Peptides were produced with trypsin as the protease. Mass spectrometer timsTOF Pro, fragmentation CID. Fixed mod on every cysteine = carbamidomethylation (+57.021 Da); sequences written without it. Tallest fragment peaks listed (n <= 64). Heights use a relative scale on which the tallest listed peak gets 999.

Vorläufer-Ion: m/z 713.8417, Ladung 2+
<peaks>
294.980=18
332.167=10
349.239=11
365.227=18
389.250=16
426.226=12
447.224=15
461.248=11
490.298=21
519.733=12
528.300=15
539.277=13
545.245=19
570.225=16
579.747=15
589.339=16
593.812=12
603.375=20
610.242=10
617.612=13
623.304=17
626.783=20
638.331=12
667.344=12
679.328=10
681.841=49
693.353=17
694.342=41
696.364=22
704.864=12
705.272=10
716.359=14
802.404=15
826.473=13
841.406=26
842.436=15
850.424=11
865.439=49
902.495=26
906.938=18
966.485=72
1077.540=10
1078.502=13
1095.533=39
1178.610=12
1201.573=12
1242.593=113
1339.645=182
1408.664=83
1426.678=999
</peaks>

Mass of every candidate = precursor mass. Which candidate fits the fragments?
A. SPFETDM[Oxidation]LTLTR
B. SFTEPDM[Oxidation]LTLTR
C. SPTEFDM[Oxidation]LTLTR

A

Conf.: 0.99
Matched peaks: 389.250 [y3 +LTR], 490.298 [y4 +T], 603.375 [y5 +L], 865.439 [y7 +DM[Oxidation]], 966.485 [y8 +T], 1095.533 [y9 +E], 1242.593 [y10 +F], 1339.645 [y11 +P], 1078.502 [y9-NH3], 681.841 [precursor-CH4SO²⁺], 1426.678 [precursor]